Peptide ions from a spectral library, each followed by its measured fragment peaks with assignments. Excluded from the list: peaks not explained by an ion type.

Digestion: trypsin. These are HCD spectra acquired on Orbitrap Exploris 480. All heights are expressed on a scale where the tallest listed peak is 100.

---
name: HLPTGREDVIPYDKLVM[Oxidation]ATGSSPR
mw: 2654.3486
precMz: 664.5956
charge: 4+
productMz: [110.07, 136.08, 175.12, 183.15, 211.15, 223.16, 251.15, 376.15, 503.26, 504.25, 559.81, 578.98, 581.82, 604.31, 617.33, 660.34, 675.34, 737.39, 758.38, 769.39, 802.42, 811.43, 822.39, 840.11, 857.46, 859.47, 908.98, 921.45, 1034.53, 1118.61]
h: [33.6, 5.9, 11.5, 23.1, 15.6, 79.6, 90.9, 5.1, 13.6, 13.5, 10.3, 8.6, 6.9, 15.6, 6.1, 4.3, 20.3, 4.7, 15.8, 23.9, 100.0, 5.6, 20.2, 8.3, 11.1, 4.3, 6.4, 20.0, 8.9, 5.2]
assignment: ["H immonium", "Y immonium", "y(1)", "int LP-CO", "int LP", "a(2)", "b(2)", "int PYD", "y(5)", "int PYDK", "b(10)(2+)", "b(15)(3+)", "y(11)(2+)", "y(6)", "int PYDKL", "precursor-NH3(4+)", "y(7)", "b(20)(3+)", "y(8)-CH4SO", "y(14)(2+)", "y(22)(3+)", "b(14)(2+)", "y(8)", "y(23)(3+)", "y(9)-CH4SO", "b(15)-NH3(2+)", "b(16)-NH3(2+)", "y(9)", "y(10)", "b(10)"]
Conf.: firm

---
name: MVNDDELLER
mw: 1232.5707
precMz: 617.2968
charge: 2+
productMz: [102.06, 104.05, 175.12, 202.08, 203.12, 214.12, 230.08, 231.12, 304.16, 329.15, 345.11, 345.16, 417.25, 474.15, 530.33, 641.36, 659.38, 774.40, 889.43, 985.47, 986.45, 1003.48, 1102.54]
h: [1.6, 21.2, 11.1, 1.7, 89.4, 2.6, 3.6, 19.0, 5.4, 1.3, 1.9, 2.6, 9.0, 2.5, 8.8, 2.4, 16.3, 19.2, 22.8, 2.2, 14.2, 100.0, 14.1]
assignment: ["E immonium", "M immonium", "y(1)", "int ND-CO", "a(2)", "int VN", "int ND", "b(2)", "y(2)", "int VND", "int NDD", "b(3)", "y(3)", "int NDDE", "y(4)", "y(5)-H2O", "y(5)", "y(6)", "y(7)", "y(8)-H2O", "y(8)-NH3", "y(8)", "y(9)"]
Conf.: firm